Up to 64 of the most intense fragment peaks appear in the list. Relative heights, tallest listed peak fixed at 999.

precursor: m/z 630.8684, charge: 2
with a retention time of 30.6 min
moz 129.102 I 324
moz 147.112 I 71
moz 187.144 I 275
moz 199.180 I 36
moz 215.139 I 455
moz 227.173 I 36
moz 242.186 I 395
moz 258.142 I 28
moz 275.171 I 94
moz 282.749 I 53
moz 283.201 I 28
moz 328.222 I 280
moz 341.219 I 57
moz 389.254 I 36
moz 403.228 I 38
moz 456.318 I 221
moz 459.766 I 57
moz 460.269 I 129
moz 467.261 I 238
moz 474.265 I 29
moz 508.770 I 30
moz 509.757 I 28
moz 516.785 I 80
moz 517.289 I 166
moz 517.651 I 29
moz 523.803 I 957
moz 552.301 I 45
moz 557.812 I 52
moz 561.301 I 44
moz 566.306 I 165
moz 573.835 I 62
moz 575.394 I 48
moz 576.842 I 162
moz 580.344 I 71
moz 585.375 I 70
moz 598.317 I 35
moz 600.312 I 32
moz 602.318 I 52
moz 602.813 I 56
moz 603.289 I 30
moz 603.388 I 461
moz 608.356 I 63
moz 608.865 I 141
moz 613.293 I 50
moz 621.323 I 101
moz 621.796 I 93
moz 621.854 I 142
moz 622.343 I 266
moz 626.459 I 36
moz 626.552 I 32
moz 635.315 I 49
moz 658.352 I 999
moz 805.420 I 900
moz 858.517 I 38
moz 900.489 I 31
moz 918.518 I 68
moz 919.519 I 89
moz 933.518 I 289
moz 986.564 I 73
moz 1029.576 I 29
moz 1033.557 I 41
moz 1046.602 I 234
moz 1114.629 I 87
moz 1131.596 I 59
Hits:
- TILKFPSAQQK (0.99)
Chemical formula: C58H97N15O16
Matched intensity: 74%
Backbone bonds with an ion: 10 of 10
Stretches of unproven order: none
Peaks accounted for:
129.102: y1-18
147.112: y1
187.144: a2
199.180: int. IL-28
215.139: b2
227.173: int. IL
242.186: int. LK
258.142: y2-17
275.171: y2
328.222: b3
389.254: int. LKF
403.228: y3
456.318: b4
467.261: y8^2
474.265: y4
523.803: y9^2
557.812: b10^2
561.301: y5
575.394: a5
580.344: y10^2
585.375: b5-18
603.388: b5
621.854: p-18^2
658.352: y6
805.420: y7
858.517: b8
933.518: y8
986.564: b9
1029.576: y9-17
1046.602: y9
1114.629: b10

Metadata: Recorded for this sample: run type: standard. The fragmentation method was HCD. These are synthetic peptides, not a digest.